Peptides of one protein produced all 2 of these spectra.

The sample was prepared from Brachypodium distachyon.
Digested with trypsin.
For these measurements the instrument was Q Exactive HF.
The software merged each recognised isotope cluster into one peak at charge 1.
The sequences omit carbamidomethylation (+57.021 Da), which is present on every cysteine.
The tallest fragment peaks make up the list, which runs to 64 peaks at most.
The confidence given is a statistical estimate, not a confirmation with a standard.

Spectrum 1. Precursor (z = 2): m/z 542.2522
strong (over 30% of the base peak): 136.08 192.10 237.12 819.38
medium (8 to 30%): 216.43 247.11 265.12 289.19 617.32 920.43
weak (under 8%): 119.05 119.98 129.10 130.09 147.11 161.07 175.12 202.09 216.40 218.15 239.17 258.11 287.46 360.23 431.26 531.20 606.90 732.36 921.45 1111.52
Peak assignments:
mz,ion
147.11,y1 +K
218.15,y2 +A
289.19,y3 +A
360.23,y4 +A
431.26,y5 +A
617.32,y7 +GE
732.36,y8 +D
819.38,y9 +S
920.43,y10 +T
265.12,b2 +YT
129.10,y1-H2O
130.09,y1-NH3
247.11,b2-H2O
237.12,a2
258.11,internal-GEA
136.08,immonium Y
Interpretation: YTSDGEAAAAK
Match probability: 0.99

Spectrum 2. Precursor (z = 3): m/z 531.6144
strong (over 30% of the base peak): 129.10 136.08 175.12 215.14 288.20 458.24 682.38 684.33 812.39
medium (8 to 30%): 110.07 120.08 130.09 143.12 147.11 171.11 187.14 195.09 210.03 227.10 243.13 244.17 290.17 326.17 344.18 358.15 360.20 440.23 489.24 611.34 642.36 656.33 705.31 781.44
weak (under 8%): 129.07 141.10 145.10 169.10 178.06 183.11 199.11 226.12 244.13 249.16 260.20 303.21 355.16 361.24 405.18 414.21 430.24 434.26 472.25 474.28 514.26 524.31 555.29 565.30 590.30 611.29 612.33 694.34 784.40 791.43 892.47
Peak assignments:
mz,ion
147.11,y1 +K
260.20,y2 +L
361.24,y3 +T
524.31,y4 +Y
611.34,y5 +S
682.38,y6 +A
781.44,y7 +V
458.24,b4
555.29,b5 +P
684.33,b6 +E
812.39,b7 +Q
129.10,y1-H2O
130.09,y1-NH3
892.47,y8-NH3
440.23,b4-H2O
430.24,a4
784.40,a7
355.16,internal-PEQ
136.08,immonium Y
Interpretation: ERATPEQVASYTLK
Match probability: 0.99

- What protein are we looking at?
  Fructose-bisphosphate aldolase (LOC100836194, I1IN47).

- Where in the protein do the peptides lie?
  ERATPEQVASYTLK (269-282), YTSDGEAAAAK (368-378).

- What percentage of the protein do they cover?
  6%, that is 25 of 388 residues.